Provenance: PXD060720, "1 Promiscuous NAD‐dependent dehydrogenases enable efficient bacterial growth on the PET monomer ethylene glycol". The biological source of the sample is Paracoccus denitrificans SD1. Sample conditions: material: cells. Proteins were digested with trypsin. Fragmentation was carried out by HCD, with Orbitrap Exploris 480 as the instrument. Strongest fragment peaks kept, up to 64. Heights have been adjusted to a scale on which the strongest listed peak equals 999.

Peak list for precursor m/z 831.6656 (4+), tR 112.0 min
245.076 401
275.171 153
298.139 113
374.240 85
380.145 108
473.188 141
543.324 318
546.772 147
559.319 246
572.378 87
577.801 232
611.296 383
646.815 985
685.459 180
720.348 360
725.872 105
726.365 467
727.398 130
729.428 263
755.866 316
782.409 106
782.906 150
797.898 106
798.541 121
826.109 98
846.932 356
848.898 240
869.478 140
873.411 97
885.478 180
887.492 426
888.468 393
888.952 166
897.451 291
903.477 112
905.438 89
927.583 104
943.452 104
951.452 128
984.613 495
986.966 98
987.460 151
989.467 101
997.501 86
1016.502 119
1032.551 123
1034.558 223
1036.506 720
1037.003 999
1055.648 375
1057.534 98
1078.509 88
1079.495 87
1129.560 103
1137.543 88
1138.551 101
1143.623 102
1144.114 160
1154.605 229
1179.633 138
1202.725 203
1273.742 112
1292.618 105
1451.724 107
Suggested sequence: VPEGFDANLIVSHALETYDM(+15.99)AFGTGLGQVAGK [strong]
Chemical formula: C148H227N37O48S; Calculated monoisotopic mass: 3322.6180 Da; Precursor error: +4.6 ppm; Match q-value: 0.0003; Organism: Paracoccus denitrificans; Neutral mass: 3322.633 Da; Stretches of unproven order: V1-L9, I10-A14, Y18-D19, M20-A21, G23-T24, G25-L26, G27-Q28, A30-K32
Explained peaks:
245.076 401 ?
275.171 153 y3
298.139 113 ?
374.240 85 y4
380.145 108 int. TYD
473.188 141 ?
543.324 318 ?
546.772 147 ?
559.319 246 y6
572.378 87 ?
577.801 232 ?
611.296 383 ?
646.815 985 ?
685.459 180 ?
720.348 360 ?
725.872 105 b14^2
726.365 467 ?
727.398 130 ?
729.428 263 y8
755.866 316 ?
782.409 106 b15^2
782.906 150 b15^2+i
797.898 106 ?
798.541 121 ?
826.109 98 ?
846.932 356 b16^2
848.898 240 ?
869.478 140 y10-H2O
873.411 97 ?
885.478 180 ?
887.492 426 y10
888.468 393 ?
888.952 166 b17-NH3^2
897.451 291 b17^2
903.477 112 ?
905.438 89 ?
927.583 104 ?
943.452 104 b9
951.452 128 ?
984.613 495 ?
986.966 98 ?
987.460 151 ?
989.467 101 ?
997.501 86 ?
1016.502 119 ?
1032.551 123 ?
1034.558 223 y11
1036.506 720 b19^2
1037.003 999 b19^2+i
1055.648 375 ?
1057.534 98 ?
1078.509 88 ?
1079.495 87 ?
1129.560 103 ?
1137.543 88 ?
1138.551 101 ?
1143.623 102 ?
1144.114 160 ?
1154.605 229 ?
1179.633 138 ?
1202.725 203 ?
1273.742 112 ?
1292.618 105 ?
1451.724 107 ?